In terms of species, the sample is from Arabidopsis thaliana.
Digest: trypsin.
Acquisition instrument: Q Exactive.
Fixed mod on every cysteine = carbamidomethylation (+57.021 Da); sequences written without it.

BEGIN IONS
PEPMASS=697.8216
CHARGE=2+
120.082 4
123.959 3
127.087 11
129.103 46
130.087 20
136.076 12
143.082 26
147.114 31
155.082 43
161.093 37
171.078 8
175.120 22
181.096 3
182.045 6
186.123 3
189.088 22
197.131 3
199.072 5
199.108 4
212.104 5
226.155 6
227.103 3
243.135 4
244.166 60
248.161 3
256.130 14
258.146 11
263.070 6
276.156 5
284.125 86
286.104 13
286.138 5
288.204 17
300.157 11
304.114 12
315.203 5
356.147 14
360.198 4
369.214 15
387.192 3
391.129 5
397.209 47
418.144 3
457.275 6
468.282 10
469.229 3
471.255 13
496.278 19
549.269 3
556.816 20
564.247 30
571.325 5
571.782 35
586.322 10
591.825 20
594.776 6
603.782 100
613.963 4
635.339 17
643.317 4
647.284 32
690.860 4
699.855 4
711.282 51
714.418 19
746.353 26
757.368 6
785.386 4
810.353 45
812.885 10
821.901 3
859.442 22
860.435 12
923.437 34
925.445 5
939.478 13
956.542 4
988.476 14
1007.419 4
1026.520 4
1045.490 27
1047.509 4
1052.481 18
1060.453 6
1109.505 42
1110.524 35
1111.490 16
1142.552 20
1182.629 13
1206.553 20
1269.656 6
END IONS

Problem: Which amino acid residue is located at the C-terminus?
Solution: Lysine, written K.

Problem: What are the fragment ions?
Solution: y1-H2O = 129.10 | y1-NH3 = 130.09 | y1 = 147.11 | a2 = 161.09 | b2-H2O = 171.08 | b2 = 189.09 | internal-TPG = 256.13 | a3 = 258.15 | y2 = 276.16 | internal-PGE = 284.13 | b3 = 286.14 | internal-GEL = 300.16 | internal-LVM[Oxidation] = 360.20 | y3-NH3 = 387.19 | internal-PGEL = 397.21 | internal-CQE = 418.14 | internal-PGELV = 496.28 | y4 = 564.25 | y10-CH4SO^2 = 571.78 | y10-H2O^2 = 594.78 | y10^2 = 603.78 | internal-PGELVM[Oxidation] = 643.32 | y5-CH4SO = 647.28 | y5 = 711.28 | y6-CH4SO = 746.35 | y6 = 810.35 | y7-CH4SO = 859.44 | y7 = 923.44 | y8-CH4SO = 988.48 | y8 = 1052.48 | y9 = 1109.51 | y10-CH4SO = 1142.55 | y10 = 1206.55

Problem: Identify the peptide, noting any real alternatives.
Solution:
#1 STPGELVM[Oxidation]CQEK: 0.99

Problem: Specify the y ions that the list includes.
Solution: y1, y2, y4, y5, y6, y7, y8, y9 and y10.

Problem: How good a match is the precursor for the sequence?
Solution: Referenced to the computed m/z of 697.8182, the error is +4.9 ppm.

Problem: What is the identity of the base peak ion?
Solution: That peak, m/z 603.782, is y10^2: the last 10 residues (PGELVMCQEK), charge 2+.